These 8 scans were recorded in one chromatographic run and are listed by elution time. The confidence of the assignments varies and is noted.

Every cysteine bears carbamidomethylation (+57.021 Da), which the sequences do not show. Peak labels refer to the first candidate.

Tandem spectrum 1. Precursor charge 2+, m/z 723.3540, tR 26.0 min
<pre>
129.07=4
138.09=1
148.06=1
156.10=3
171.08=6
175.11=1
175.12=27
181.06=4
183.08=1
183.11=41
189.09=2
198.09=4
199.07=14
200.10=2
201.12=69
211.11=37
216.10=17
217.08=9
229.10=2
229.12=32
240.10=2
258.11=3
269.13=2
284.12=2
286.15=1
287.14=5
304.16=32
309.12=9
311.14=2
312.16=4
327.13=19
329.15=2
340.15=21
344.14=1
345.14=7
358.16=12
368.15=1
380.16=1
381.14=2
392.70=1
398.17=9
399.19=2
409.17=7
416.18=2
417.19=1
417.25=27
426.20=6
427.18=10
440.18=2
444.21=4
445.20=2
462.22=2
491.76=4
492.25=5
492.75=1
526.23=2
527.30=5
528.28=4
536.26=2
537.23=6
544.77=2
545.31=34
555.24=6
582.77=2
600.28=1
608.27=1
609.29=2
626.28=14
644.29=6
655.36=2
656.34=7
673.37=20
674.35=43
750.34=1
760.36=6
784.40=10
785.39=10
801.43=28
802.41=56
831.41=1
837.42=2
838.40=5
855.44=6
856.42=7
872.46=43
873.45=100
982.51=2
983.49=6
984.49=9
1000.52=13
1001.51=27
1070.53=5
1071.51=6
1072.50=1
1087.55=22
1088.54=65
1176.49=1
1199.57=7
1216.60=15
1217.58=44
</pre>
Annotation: 175.12 is y1 +R, 304.16 is y2 +E, 417.25 is y3 +L, 545.31 is y4 +Q, 673.37 is y5 +Q, 802.41 is y6 +Q[Deamidated], 873.45 is y7 +A, 1001.51 is y8 +Q, 1088.54 is y9 +S, 544.77 is y9++, 1217.58 is y10 +E, 609.29 is y10++, 229.12 is b2 +EV, 358.16 is b3 +E, 445.20 is b4 +S, 644.29 is b6 +QA, 286.15 is y2-H2O, 287.14 is y2-NH3, 527.30 is y4-H2O, 528.28 is y4-NH3, 655.36 is y5-H2O, 656.34 is y5-NH3, 784.40 is y6-H2O, 785.39 is y6-NH3, 392.70 is y6-H2O++, 855.44 is y7-H2O, 856.42 is y7-NH3, 983.49 is y8-H2O, 984.49 is y8-NH3, 492.25 is y8-H2O++, 492.75 is y8-NH3++, 1070.53 is y9-H2O, 1071.51 is y9-NH3, 536.26 is y9-NH3++, 1199.57 is y10-H2O, 600.28 is y10-H2O++, 211.11 is b2-H2O, 340.15 is b3-H2O, 427.18 is b4-H2O, 555.24 is b5-H2O, 626.28 is b6-H2O, 201.12 is a2, 189.09 is ES-CO internal, 198.09 is SQ-H2O internal, 199.07 is ES-H2O internal, 200.10 is QA internal, 216.10 is SQ internal, 217.08 is ES internal, 258.11 is Q[Deamidated]Q internal, 327.13 is ESQ-H2O internal, 329.15 is QAQ[Deamidated] internal, 345.14 is ESQ internal, 416.18 is ESQA internal, 444.21 is VESQ internal
Putative peptide: EVESQAQ[Deamidated]QQLER
Reliability: moderate, 80%
Could also be: EVESQAQQ[Deamidated]QLER [very low, 20%]
Protein: Voltage-dependent L-type calcium channel subunit beta-3 (CACNB3, P54284); Position in protein: 43-54

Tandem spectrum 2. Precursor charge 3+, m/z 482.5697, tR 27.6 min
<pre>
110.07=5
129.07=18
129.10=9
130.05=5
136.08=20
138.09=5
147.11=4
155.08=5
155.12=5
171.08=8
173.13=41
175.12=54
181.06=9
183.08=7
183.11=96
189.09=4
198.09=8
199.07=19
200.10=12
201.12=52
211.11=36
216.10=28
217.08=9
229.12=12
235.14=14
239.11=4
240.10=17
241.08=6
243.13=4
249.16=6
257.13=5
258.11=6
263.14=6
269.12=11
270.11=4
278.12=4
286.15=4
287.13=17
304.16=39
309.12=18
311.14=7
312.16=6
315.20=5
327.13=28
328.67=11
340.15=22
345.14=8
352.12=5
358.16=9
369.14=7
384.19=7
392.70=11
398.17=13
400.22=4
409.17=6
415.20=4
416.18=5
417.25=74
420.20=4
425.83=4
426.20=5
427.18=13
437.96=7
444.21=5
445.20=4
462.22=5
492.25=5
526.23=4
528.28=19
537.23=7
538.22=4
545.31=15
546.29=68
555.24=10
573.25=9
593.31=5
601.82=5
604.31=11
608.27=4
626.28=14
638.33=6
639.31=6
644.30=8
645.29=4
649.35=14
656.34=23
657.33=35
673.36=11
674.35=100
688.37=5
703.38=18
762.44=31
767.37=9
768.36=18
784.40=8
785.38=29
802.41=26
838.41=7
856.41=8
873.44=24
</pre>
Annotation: 175.12 is y1 +R, 304.16 is y2 +E, 417.25 is y3 +L, 546.29 is y4 +Q[Deamidated], 674.35 is y5 +Q, 802.41 is y6 +Q, 873.44 is y7 +A, 229.12 is b2 +EV, 358.16 is b3 +E, 445.20 is b4 +S, 644.30 is b6 +QA, 286.15 is y2-H2O, 287.13 is y2-NH3, 400.22 is y3-NH3, 528.28 is y4-H2O, 656.34 is y5-H2O, 657.33 is y5-NH3, 328.67 is y5-H2O++, 784.40 is y6-H2O, 785.38 is y6-NH3, 392.70 is y6-H2O++, 856.41 is y7-NH3, 492.25 is y8-H2O++, 211.11 is b2-H2O, 340.15 is b3-H2O, 427.18 is b4-H2O, 555.24 is b5-H2O, 626.28 is b6-H2O, 201.12 is a2, 189.09 is ES-CO internal, 198.09 is SQ-H2O internal, 199.07 is ES-H2O internal, 200.10 is QA internal, 216.10 is SQ internal, 217.08 is ES internal, 243.13 is Q[Deamidated]L internal, 257.13 is QQ internal, 258.11 is QQ[Deamidated] internal, 327.13 is ESQ-H2O internal, 345.14 is ESQ internal, 415.20 is SQAQ internal, 416.18 is ESQA internal, 444.21 is VESQ internal
Putative peptide: EVESQAQQQ[Deamidated]LER
Reliability: moderate, 70%
Could also be: EVESQAQQ[Deamidated]QLER [very low, 25%]
Protein: Voltage-dependent L-type calcium channel subunit beta-3 (CACNB3, P54284); Position in protein: 43-54

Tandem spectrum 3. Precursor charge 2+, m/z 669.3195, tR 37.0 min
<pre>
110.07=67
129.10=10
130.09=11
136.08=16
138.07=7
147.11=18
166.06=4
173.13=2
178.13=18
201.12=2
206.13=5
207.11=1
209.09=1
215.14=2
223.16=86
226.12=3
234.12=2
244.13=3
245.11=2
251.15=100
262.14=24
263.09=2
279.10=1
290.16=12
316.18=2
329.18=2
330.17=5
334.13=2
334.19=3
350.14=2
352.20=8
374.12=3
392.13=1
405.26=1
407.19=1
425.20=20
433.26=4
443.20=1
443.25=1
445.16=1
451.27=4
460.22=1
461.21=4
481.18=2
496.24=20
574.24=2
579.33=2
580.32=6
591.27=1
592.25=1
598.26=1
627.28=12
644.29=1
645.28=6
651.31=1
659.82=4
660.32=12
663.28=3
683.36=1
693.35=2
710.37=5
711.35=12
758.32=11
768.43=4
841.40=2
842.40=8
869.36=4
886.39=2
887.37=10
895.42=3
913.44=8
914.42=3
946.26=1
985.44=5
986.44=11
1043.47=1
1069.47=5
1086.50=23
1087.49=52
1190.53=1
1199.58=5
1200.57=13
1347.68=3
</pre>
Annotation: 147.11 is y1 +K, 262.14 is y2 +D, 425.20 is y3 +Y, 496.24 is y4 +A, 627.28 is y5 +M, 758.32 is y6 +M, 887.37 is y7 +Q[Deamidated], 986.44 is y8 +V, 1087.49 is y9 +T, 1200.57 is y10 +L, 251.15 is b2 +HL, 352.20 is b3 +T, 451.27 is b4 +V, 580.32 is b5 +Q[Deamidated], 711.35 is b6 +M, 842.40 is b7 +M, 913.44 is b8 +A, 129.10 is y1-H2O, 130.09 is y1-NH3, 244.13 is y2-H2O, 245.11 is y2-NH3, 407.19 is y3-H2O, 869.36 is y7-H2O, 1069.47 is y9-H2O, 334.19 is b3-H2O, 433.26 is b4-H2O, 693.35 is b6-H2O, 895.42 is b8-H2O, 223.16 is a2, 683.36 is a6, 660.32 is precursor-H2O++, 173.13 is TV-CO internal, 201.12 is TV internal, 215.14 is LT internal, 263.09 is MM internal, 279.10 is YD internal, 330.17 is TVQ[Deamidated] internal, 334.13 is MMA internal, 350.14 is AYD internal, 392.13 is Q[Deamidated]MM internal, 443.25 is LTVQ[Deamidated] internal, 461.21 is TVQ[Deamidated]M internal, 481.18 is MAYD internal, 110.07 is imm. H, 136.08 is imm. Y
Putative peptide: HLTVQ[Deamidated]MMAYDK
Reliability: very high, 99%
Cleavages seen: 10 of 10; Protein: Voltage-dependent L-type calcium channel subunit beta-3 (CACNB3, P54284); Position in protein: 314-324; Order not shown by the fragments: none

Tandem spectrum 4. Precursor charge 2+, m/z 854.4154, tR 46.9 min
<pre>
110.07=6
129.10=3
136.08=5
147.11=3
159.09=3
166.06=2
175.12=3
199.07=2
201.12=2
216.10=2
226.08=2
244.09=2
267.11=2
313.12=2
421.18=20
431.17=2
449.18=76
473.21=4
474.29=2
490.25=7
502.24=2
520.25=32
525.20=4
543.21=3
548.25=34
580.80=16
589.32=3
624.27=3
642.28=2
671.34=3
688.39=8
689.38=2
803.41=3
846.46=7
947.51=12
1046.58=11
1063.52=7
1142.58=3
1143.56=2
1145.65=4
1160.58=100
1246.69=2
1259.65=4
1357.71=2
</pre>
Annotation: 175.12 is y1 +R, 490.25 is y4 +PSM, 589.32 is y5 +V, 688.39 is y6 +V, 803.41 is y7 +D, 1063.52 is y9 +PY, 1160.58 is y10 +P, 580.80 is y10++, 1259.65 is y11 +V, 449.18 is b4, 548.25 is b5 +V, 1142.58 is y10-H2O, 1143.56 is y10-NH3, 431.17 is b4-H2O, 421.18 is a4, 520.25 is a5, 267.11 is EH internal, 473.21 is PPYD internal, 671.34 is PPYDVV internal, 110.07 is imm. H, 136.08 is imm. Y
Putative peptide: [Gln->pyro-Glu]-QAEHVPPYDVVPSMR
Reliability: very high, 99%
Cleavages seen: 8 of 14; Protein: Voltage-dependent L-type calcium channel subunit beta-3 (CACNB3, P54284); Position in protein: 164-178; Order not shown by the fragments: Q1-H4, P7-Y8, P12-M14

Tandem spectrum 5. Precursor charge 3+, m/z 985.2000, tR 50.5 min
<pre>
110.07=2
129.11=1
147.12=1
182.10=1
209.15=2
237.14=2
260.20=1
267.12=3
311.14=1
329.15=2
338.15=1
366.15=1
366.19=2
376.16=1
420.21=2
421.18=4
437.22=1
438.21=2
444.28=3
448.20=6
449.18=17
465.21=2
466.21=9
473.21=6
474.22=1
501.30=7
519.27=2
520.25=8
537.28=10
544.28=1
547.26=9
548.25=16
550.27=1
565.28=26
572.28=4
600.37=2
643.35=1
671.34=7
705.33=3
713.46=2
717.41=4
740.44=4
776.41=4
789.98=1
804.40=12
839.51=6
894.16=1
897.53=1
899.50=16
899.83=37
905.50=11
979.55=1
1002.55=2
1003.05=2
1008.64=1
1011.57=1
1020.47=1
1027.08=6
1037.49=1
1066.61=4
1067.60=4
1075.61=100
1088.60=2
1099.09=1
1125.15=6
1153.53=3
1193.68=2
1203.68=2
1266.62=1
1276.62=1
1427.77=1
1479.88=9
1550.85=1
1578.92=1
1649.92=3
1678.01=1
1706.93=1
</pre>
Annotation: 444.28 is y4, 501.30 is y5 +G, 600.37 is y6 +V, 713.46 is y7 +L, 1008.64 is y10 +PVV, 1479.88 is y14, 740.44 is y14++, 789.98 is y15++ +V, 1678.01 is y16 +V, 839.51 is y16++, 1027.08 is y19++ +PYD, 1075.61 is y20++ +P, 1125.15 is y21++ +V, 1193.68 is y22++ +H, 905.50 is y25+++ +QAE, 705.33 is b6, 804.40 is b7 +V, 1066.61 is y20-H2O++, 550.27 is b5-H2O, 776.41 is a7, 466.21 is QAEH internal, 473.21 is PPYD internal, 572.28 is PPYDV internal, 671.34 is PPYDVV internal
Putative peptide: [Gln->pyro-Glu]-QKQAEHVPPYDVVPSMRPVVLVGPSLK
Reliability: high, 90%
Cleavages seen: 13 of 26; Protein: Voltage-dependent L-type calcium channel subunit beta-3 (CACNB3, P54284); Position in protein: 162-188; Order not shown by the fragments: Q1-K2, Q3-E5, P9-D11, P14-R17, P18-V20, P24-K27

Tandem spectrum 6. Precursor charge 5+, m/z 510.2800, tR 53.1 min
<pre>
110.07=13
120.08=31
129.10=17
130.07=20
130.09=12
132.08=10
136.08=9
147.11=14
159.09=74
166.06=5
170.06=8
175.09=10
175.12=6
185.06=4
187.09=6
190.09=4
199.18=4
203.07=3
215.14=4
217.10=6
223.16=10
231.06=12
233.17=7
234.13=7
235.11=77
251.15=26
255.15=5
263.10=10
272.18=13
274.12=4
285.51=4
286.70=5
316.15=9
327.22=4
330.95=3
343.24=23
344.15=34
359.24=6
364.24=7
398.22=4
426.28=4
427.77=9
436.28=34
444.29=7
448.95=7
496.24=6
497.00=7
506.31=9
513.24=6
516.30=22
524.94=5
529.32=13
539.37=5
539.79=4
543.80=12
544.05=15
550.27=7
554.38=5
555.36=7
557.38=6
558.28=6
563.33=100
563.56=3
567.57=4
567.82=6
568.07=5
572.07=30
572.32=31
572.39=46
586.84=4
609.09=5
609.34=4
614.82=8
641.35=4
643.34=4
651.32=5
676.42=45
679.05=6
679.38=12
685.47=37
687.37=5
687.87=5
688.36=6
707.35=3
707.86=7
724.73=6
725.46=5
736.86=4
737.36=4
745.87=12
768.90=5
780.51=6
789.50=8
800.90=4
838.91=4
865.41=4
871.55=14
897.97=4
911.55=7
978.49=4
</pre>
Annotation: 147.11 is y1 +K, 572.39 is y5, 286.70 is y5++, 685.47 is y6 +I, 343.24 is y6++, 871.55 is y7 +W, 436.28 is y7++, 529.32 is y8++ +W, 586.84 is y9++ +D, 687.37 is y11++ +SN, 768.90 is y12++ +Y, 641.35 is y15+++ +KEK, 679.05 is y16+++ +I, 724.73 is y17+++ +H, 263.10 is b2 +DF, 513.24 is b4 +LH, 688.36 is b11++, 745.87 is b12++ +D, 838.91 is b13++ +W, 129.10 is y1-H2O, 130.09 is y1-NH3, 555.36 is y5-NH3, 427.77 is y7-NH3++, 736.86 is b12-H2O++, 737.36 is b12-NH3++, 235.11 is a2, 223.16 is LH-CO internal, 251.15 is LH internal, 327.22 is IGR internal, 364.24 is LHI internal, 398.22 is FLH internal, 426.28 is GRLV internal, 110.07 is imm. H, 120.08 is imm. F, 136.08 is imm. Y, 159.09 is imm. W, 679.38 is y16+++ 13C, 687.87 is y11++ 13C
Putative peptide: DFLHIKEKYSNDWWIGRLVK
Reliability: very high, 99%
Cleavages seen: 12 of 19; Protein: Voltage-dependent L-type calcium channel subunit beta-3 (CACNB3, P54284); Position in protein: 91-110; Order not shown by the fragments: D1-F2, K6-K8, S10-N11, G16-V19

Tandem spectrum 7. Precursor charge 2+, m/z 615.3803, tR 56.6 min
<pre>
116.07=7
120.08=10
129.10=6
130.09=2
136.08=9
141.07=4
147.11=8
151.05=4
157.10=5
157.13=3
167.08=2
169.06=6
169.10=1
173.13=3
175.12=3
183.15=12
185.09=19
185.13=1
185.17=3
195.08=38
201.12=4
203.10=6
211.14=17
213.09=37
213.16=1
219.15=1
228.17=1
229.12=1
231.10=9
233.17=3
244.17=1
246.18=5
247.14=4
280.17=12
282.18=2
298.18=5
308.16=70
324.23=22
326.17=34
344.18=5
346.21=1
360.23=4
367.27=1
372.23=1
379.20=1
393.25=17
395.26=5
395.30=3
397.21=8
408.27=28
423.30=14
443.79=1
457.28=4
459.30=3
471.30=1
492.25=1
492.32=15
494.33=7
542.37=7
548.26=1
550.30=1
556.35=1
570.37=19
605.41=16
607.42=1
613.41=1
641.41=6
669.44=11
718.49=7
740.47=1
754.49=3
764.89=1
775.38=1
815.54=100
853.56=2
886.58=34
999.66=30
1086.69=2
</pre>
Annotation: 147.11 is y1 +K, 246.18 is y2 +V, 393.25 is y3 +F, 492.32 is y4 +V, 605.41 is y5 +I, 718.49 is y6 +I, 815.54 is y7 +P, 408.27 is y7++, 886.58 is y8 +A, 443.79 is y8++, 999.66 is y9 +L, 1086.69 is y10 +S, 231.10 is b2 +[Acetyl]-TS, 344.18 is b3 +L, 129.10 is y1-H2O, 130.09 is y1-NH3, 228.17 is y2-H2O, 213.09 is b2-H2O, 326.17 is b3-H2O, 397.21 is b4-H2O, 116.07 is a1, 203.10 is a2, 157.13 is LA-CO internal, 169.10 is AP internal, 173.13 is SL-CO internal, 183.15 is PI-CO internal, 185.13 is LA internal, 185.17 is IV-CO internal, 201.12 is SL internal, 211.14 is PI internal, 213.16 is IV internal, 219.15 is VF-CO internal, 247.14 is VF internal, 282.18 is LAP internal, 324.23 is PII internal, 346.21 is VFV internal, 360.23 is IVF internal, 395.26 is LAPI internal, 423.30 is PIIV internal, 459.30 is IVFV internal, 570.37 is PIIVF internal, 669.44 is PIIVFV internal, 120.08 is imm. F
Putative peptide: [Acetyl]-TSLAPIIVFVK
Reliability: very high, 99%
Cleavages seen: 10 of 10; Protein: Voltage-dependent L-type calcium channel subunit beta-3 (CACNB3, P54284); Position in protein: 283-293; Order not shown by the fragments: none

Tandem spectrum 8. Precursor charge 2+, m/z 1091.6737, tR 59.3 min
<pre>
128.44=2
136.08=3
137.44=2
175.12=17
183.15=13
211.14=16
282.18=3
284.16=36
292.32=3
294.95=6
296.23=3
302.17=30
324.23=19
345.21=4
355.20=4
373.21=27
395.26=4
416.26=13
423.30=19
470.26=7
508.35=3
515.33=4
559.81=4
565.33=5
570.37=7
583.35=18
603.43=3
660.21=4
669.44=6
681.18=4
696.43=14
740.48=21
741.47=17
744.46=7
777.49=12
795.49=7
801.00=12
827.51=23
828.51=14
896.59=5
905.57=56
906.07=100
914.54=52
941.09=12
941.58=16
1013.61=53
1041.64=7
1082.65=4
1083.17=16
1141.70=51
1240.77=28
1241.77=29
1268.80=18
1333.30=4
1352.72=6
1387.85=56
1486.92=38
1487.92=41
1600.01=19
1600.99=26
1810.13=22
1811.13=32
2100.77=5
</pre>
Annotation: 175.12 is y1 +R, 416.26 is y3 +LQ, 515.33 is y4 +V, 740.48 is y6 +PK, 827.51 is y7 +S, 914.54 is y8 +S, 1013.61 is y9 +V, 1141.70 is y10 +K, 1240.77 is y11 +V, 1387.85 is y12 +F, 1486.92 is y13 +V, 1600.01 is y14 +I, 1810.13 is y16 +PI, 905.57 is y16++, 941.09 is y17++ +A, 302.17 is b3 +TSL, 373.21 is b4 +A, 470.26 is b5 +P, 583.35 is b6 +I, 696.43 is b7 +I, 795.49 is b8 +V, 1041.64 is b10 +FV, 1268.80 is b12 +KV, 284.16 is b3-H2O, 355.20 is b4-H2O, 565.33 is b6-H2O, 777.49 is b8-H2O, 345.21 is a4, 1082.65 is precursor-H2O++, 1083.17 is precursor-NH3++, 183.15 is PI-CO internal, 211.14 is PI internal, 282.18 is LAP internal, 324.23 is PII internal, 423.30 is PIIV internal, 570.37 is PIIVF internal, 669.44 is PIIVFV internal, 906.07 is y16++ 13C, 1241.77 is y11 13C, 1487.92 is y13 13C, 1811.13 is y16 13C
Putative peptide: TSLAPIIVFVKVSSPKVLQR
Reliability: very high, 99%
Cleavages seen: 15 of 19; Protein: Voltage-dependent L-type calcium channel subunit beta-3 (CACNB3, P54284); Position in protein: 283-302; Order not shown by the fragments: T1-L3, P15-K16, L18-Q19

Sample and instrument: The sample was sourced from Homo sapiens. Proteolysis was carried out with trypsin. Fragmented by HCD.